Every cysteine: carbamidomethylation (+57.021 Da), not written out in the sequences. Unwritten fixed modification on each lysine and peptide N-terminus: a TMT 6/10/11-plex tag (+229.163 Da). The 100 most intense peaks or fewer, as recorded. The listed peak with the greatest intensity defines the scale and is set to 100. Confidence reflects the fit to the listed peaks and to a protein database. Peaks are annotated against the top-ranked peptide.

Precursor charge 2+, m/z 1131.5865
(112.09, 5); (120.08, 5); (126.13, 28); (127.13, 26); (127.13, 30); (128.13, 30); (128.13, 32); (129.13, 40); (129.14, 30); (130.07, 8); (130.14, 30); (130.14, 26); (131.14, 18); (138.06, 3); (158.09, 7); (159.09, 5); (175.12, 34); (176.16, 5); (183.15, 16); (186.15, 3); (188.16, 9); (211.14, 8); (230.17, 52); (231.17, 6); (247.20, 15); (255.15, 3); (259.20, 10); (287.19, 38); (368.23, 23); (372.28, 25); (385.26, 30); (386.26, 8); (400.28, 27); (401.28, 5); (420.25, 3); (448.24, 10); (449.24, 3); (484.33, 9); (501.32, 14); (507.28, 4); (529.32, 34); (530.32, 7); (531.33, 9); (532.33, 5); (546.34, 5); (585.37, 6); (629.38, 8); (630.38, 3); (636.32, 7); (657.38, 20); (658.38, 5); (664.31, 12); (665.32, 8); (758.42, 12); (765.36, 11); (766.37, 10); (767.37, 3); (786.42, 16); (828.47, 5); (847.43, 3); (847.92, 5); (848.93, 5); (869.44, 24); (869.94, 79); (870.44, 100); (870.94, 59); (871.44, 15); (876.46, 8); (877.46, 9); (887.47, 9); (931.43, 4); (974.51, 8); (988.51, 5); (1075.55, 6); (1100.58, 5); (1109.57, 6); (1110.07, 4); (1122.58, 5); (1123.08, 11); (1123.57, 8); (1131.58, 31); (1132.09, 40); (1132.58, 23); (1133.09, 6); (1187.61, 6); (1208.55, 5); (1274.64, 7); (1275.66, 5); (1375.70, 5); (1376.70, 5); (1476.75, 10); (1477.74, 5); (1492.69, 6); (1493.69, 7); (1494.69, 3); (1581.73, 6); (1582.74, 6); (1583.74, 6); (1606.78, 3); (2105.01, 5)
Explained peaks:
ion	m/z
y1 +R	175.12
y3 +PI	385.26
y4 +V	484.33
y5 +T	585.37
y7 +GW	828.47
y10 +GSQ	1100.58
y11 +S	1187.61
y12 +S	1274.64
y13 +T	1375.70
y14 +T	1476.75
b1 +G	287.19
b2 +L	400.28
b3 +E	529.32
b4 +Q	657.38
b5 +E	786.42
b6 +T	887.47
b7 +T	988.51
b8 +S	1075.55
y1-NH3	158.09
y3-NH3	368.23
b6-NH3	870.44
a1	259.20
a2	372.28
a3	501.32
a4	629.38
a5	758.42
precursor-H2O++	1122.58
precursor-NH3++	1123.08
precursor++	1131.58
int. PI-CO	183.15
int. PI	211.14
R-NH3 immonium	112.09
W immonium	159.09
intact tag	230.17
reporter	126.13
reporter	127.13
reporter	127.13
reporter	128.13
reporter	128.13
reporter	129.13
reporter	129.14
reporter	130.14
reporter	130.14
reporter	131.14
intact tag 13C	231.17
y3 13C	386.26
b2 13C	401.28
b3 13C	530.32
a4 13C	630.38
b4 13C	658.38
b6-NH3 13C	871.44
precursor-NH3++ 13C	1123.57
precursor++ 13C	1132.09
precursor++ 13C2	1132.58
precursor++ 13C3	1133.09
y12 13C	1275.66
y13 13C	1376.70
y14 13C	1477.74
First choice: GLEQETTSSGSQGWTVPIR
Probability correct: 99%
Next best: none
PTMs: only the fixed ones; Error: +4.1 ppm; Explained intensity: 72%; Bonds covered: 14 of 18; Protein's organism: Mus musculus

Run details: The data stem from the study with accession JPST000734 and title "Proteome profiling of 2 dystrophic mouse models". The sample is from Mus musculus. Conditions of this sample: strain: C57BL/6 background; material: tibialis anterior muscle; health: mixed: healthy and Duchenne muscular dystrophy models; multiplexed genotypes: wild type, mdx, mdx52 (3 mice each); fraction: IEF fraction 48. The digesting enzyme was trypsin. Acquired on Q Exactive with HCD.